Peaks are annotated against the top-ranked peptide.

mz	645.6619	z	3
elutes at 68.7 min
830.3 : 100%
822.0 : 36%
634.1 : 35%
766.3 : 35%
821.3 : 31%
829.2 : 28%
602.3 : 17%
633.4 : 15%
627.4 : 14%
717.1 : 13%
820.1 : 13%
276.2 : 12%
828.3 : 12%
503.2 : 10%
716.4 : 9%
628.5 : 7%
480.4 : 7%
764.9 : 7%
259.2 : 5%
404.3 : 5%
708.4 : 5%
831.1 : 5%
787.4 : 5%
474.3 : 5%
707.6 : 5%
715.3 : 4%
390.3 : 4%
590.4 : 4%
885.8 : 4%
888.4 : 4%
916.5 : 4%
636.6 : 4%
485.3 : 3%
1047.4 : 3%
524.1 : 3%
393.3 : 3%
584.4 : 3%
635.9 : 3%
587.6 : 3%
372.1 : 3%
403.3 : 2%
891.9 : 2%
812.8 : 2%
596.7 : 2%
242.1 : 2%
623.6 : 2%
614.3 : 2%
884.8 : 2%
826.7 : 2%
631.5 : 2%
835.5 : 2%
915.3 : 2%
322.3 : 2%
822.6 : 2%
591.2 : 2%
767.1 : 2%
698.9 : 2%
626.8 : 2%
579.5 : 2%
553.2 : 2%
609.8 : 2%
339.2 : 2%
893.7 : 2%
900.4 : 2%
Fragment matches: 403.3 (y3+ +HLK[Label:13C(6)]), 474.3 (y4+ +A), 716.4 (y6+ +EI), 787.4 (y7+ +A), 916.5 (y8+ +E), 1047.4 (y9+ +M), 717.1 (y12++ +QEQ), 766.3 (y13++ +V), 830.3 (y14++ +Q), 276.2 (b2+ +FQ), 404.3 (b3+ +Q), 503.2 (b4+ +V), 888.4 (b7+ +QEQ), 891.9 (b15++), 821.3 (y14-H2O++), 485.3 (b4-H2O+), 614.3 (b5-NH3+)
Call: FQQVQEQMEAEIAHLK[Label:13C(6)], probability 99%
PTMs: a heavy SILAC label on K16 | Formula: C78[13C]6H133N23O27S | Theoretical neutral mass: 1933.9663 Da | Matched intensity: 46% | Cleavages seen: 10 of 15 | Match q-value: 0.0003 | Protein match: Kinectin (Ktn1, Q61595) | Residues: 411-426 | Order taken from the database: F1-Q2, Q5-Q7, E11-I12, H14-L15

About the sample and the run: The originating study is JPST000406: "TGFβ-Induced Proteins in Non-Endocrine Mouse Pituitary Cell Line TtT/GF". Derived from Mus musculus. Sample conditions: strain: TtT/GF; material: cultured cells; silac mix: vehicle (light) and TGFβ (heavy); fraction: fraction 6. The peptides result from digestion with trypsin. The experiment used LTQ Orbitrap as its mass spectrometer. The fragment scans are low resolution (about ±0.5 m/z).